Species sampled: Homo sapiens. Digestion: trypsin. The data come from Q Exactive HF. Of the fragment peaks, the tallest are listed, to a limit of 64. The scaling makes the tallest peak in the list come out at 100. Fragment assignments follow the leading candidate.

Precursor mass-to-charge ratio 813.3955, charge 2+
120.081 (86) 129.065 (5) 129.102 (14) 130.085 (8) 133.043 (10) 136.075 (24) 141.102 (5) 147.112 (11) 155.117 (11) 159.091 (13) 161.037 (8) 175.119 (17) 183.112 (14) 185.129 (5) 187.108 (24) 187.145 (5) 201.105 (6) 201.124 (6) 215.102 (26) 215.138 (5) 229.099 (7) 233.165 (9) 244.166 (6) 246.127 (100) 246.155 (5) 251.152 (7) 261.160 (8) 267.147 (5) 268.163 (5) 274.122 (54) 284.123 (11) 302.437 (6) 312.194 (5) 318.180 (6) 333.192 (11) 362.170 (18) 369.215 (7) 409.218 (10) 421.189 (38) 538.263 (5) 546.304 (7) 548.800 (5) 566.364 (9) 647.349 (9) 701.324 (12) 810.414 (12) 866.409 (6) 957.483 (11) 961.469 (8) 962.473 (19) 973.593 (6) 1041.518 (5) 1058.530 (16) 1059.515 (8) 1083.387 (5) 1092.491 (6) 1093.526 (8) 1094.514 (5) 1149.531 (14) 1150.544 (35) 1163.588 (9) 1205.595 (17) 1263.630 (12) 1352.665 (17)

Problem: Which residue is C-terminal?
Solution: Lysine [K].

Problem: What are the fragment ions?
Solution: 246.127 -> a2, 120.081 -> immonium F, 274.122 -> b2, 421.189 -> b3, 136.075 -> immonium Y, 1352.665 -> y10, 1205.595 -> y9, 1058.530 -> y8, 129.102 -> y1-H2O, 159.091 -> immonium W, 810.414 -> y6, 957.483 -> y7, 147.112 -> y1, 333.192 -> y2, 133.043 -> a1, 233.165 -> internal LF-CO, 647.349 -> y5, 261.160 -> internal LF, 130.085 -> y1-NH3, 546.304 -> y4

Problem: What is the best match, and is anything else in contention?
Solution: C[+57.0215]LFFTFYTNVWK
Confidence in the match: 99%
Not ruled out: none close

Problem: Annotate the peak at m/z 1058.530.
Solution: m/z 1058.530 = y8; the last 8 residues (TFYTNVWK), charge 1+.

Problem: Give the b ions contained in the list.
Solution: b2 and b3.

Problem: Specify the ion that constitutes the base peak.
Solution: The identity of the m/z 246.127 peak is a2: the first 2 residues (CL), charge 1+, minus CO.